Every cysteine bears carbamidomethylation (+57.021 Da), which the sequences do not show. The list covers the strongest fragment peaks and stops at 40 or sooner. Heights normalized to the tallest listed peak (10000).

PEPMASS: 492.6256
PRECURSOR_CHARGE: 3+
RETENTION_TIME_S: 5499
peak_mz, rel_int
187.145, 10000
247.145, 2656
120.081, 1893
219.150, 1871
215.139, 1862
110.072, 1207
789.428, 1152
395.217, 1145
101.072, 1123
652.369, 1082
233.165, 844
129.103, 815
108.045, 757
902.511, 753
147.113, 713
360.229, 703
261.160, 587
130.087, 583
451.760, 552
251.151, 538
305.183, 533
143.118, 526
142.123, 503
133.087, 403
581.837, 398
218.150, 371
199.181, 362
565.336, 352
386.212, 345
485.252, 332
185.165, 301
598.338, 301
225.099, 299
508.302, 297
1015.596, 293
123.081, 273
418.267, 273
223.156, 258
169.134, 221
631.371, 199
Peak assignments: [(147.113, "y1"), (218.150, "y2"), (305.183, "y3"), (418.267, "y4"), (565.336, "y5"), (652.369, "y6"), (789.428, "y7"), (395.217, "y7^2+"), (902.511, "y8"), (451.760, "y8^2+"), (1015.596, "y9"), (508.302, "y9^2+"), (581.837, "y10^2+"), (631.371, "y11^2+"), (215.139, "b2"), (129.103, "y1-H2O"), (130.087, "y1-NH3"), (386.212, "y7-H2O^2+"), (187.145, "a2"), (219.150, "int. VF-CO"), (223.156, "int. IH-CO"), (225.099, "int. HS"), (233.165, "int. FI-CO"), (247.145, "int. VF"), (251.151, "int. IH"), (261.160, "int. FI"), (360.229, "int. IVF"), (485.252, "int. IHSF"), (110.072, "imm. H"), (120.081, "imm. F")]
Proposed peptides:
#1 TIVFIIHSFLSAK: 0.99
Calculated monoisotopic mass: 1474.8548 Da | Matched intensity: 87% | Backbone bonds with an ion: 11 of 12 | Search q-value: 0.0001 | Source protein: Alpha-1-syntrophin (SNTA1, Q13424) | Location: 485-497 | Species: Homo sapiens | Stretches of unproven order: T1-I2

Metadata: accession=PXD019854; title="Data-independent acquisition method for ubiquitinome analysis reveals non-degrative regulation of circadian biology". Species of origin: Homo sapiens. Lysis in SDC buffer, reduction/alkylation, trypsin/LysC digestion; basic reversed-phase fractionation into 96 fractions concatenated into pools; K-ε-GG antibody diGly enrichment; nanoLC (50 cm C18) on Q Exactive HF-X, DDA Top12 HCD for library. Sample conditions: strain: U2OS; material: cells; treatment: MG132 (proteasome inhibitor); dose: 10 µM; time: 4 h; medium: DMEM with 10% fetal bovine serum; extract: diGly (K-ε-GG) antibody enrichment; fraction: pool P1. Cleavage enzyme: trypsin. Fragmentation = HCD.